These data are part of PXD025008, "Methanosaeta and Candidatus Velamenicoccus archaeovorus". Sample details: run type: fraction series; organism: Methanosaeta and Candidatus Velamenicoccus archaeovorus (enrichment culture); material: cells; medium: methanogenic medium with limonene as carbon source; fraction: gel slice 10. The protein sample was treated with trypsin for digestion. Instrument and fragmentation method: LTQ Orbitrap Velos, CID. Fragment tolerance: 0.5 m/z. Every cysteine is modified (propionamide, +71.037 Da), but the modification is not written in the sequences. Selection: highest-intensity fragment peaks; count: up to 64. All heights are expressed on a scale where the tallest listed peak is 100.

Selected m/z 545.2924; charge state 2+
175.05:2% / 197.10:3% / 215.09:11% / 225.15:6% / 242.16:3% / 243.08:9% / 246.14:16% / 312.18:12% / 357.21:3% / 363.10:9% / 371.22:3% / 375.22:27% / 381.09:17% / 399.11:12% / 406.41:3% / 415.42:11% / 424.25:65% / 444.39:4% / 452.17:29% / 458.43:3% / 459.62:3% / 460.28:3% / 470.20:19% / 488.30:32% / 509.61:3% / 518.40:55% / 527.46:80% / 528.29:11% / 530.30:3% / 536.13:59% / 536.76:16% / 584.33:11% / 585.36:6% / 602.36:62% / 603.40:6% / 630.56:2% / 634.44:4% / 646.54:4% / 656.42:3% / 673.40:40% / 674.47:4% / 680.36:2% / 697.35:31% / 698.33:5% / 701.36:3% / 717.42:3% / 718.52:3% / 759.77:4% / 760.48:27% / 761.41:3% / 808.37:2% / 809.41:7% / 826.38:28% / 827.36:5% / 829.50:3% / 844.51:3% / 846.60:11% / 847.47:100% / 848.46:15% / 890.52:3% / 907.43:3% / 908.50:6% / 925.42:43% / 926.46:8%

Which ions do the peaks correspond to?
246.14 -> y2 +VK, 375.22 -> y3 +E, 488.30 -> y4 +L, 602.36 -> y5 +N, 673.40 -> y6 +A, 760.48 -> y7 +S, 847.47 -> y8 +S, 424.25 -> y8^2, 243.08 -> b2 +EI, 844.51 -> b8, 357.21 -> y3-18, 656.42 -> y6-17, 829.50 -> y8-18, 415.42 -> y8-18^2, 225.15 -> b2-18, 312.18 -> b3-18, 399.11 -> b4-18, 470.20 -> b5-18, 697.35 -> b7-18, 826.38 -> b8-18, 925.42 -> b9-18, 215.09 -> a2, 460.28 -> a5, 584.33 -> y5-18 or b6-18, 536.13 -> precursor-18^2, 603.40 -> y5 13C, 674.47 -> y6 13C, 761.41 -> y7 13C, 848.46 -> y8 13C

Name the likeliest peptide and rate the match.
EISSANLEVK
Certainty: high

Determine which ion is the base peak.
Ion y8 is the peak at m/z 847.47: the last 8 residues (SSANLEVK), charge 1+.